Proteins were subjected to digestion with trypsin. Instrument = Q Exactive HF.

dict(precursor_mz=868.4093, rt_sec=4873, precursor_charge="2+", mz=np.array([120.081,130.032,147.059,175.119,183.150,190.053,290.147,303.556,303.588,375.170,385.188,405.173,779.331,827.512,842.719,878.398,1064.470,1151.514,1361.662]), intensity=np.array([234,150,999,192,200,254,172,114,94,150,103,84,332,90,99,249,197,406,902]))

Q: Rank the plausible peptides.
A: SLC(+71.04)PISWVSTWDDR
Assignment confidence: confident, 99%

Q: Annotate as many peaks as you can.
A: {"y1": 175.12, "y2": 290.15, "y3": 405.17, "y6": 779.33, "y7": 878.40, "y8": 1064.47, "y9": 1151.51, "y11": 1361.66, "b3": 375.17, "internal LC(+71.04)P": 385.19}

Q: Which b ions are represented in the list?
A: b3.

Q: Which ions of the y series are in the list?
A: y1, y2, y3, y6, y7, y8, y9 and y11.